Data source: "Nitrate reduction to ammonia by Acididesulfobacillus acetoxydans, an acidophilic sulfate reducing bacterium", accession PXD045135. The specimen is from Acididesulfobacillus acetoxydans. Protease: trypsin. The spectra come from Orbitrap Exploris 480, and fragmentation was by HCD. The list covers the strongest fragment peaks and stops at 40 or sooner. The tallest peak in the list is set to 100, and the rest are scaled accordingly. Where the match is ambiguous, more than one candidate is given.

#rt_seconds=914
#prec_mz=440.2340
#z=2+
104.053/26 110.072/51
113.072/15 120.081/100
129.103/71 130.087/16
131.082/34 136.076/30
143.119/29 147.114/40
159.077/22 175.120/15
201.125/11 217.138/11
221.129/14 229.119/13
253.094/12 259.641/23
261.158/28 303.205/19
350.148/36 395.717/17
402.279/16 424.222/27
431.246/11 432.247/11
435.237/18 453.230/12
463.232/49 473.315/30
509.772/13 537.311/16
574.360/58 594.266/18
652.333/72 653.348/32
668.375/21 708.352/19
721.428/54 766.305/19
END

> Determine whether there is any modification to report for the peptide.
Negative.

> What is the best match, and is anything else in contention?
#1 GGIDLYNK (99%)

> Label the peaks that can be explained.
652.333 is y5; 129.103 is y1-18; 147.114 is y1; 136.076 is imm(Y); 261.158 is y2; 424.222 is y3; 130.087 is y1-17; 537.311 is y4
Probable co-eluting peptide: GTFTAVGVK, charge 2, m/z 440.25; its peaks: 159.077 is b2; 303.205 is y3; 473.315 is y5; 574.360 is y6; 721.428 is y7